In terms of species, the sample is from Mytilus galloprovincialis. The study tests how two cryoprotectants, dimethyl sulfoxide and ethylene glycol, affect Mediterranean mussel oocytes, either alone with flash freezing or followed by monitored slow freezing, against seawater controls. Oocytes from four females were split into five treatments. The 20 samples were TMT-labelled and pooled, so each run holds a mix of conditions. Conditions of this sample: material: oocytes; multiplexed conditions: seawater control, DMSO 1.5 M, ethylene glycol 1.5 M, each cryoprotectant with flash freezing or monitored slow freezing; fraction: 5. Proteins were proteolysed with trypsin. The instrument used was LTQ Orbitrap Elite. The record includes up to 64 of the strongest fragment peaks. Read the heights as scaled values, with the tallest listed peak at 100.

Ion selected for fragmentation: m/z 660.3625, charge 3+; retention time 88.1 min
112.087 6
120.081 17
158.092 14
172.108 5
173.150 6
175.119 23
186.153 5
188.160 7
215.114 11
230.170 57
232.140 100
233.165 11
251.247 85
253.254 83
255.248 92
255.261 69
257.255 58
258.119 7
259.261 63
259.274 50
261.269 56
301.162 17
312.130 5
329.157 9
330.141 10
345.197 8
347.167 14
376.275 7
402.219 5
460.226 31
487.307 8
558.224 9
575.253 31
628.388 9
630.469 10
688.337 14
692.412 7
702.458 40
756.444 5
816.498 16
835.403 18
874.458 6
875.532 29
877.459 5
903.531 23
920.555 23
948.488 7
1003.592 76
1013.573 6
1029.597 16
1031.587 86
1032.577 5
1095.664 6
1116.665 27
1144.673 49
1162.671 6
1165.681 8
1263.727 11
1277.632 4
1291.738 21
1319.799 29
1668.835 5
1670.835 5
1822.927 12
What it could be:
  [+229.1629]-K[+229.1629]DNSQLFINNN[+0.9840]GR [95%]
Mods: a TMT 6/10/11-plex tag on the N-terminus, a TMT 6/10/11-plex tag on K1 and deamidation on N11; Elemental formula: C79[13C]8H141N23[15N]2O27; Monoisotopic mass: 1978.0638 Da; Observed mass: 1978.066 Da; Residues the ladder does not order: K1-D2
What each peak is: 112.087 imm. R-17, 120.081 imm. F, 158.092 y1-17, 175.119 y1, 215.114 y2-17, 230.170 tag ion, 232.140 y2, 329.157 y3-18, 330.141 y3-17, 347.167 y3, 558.224 y5-17, 575.253 y5, 688.337 y6, 702.458 b2, 816.498 b3, 835.403 y7, 875.532 a4, 903.531 b4, 948.488 y8, 1003.592 a5, 1013.573 b5-18, 1031.587 b5, 1144.673 b6, 1277.632 y11, 1291.738 b7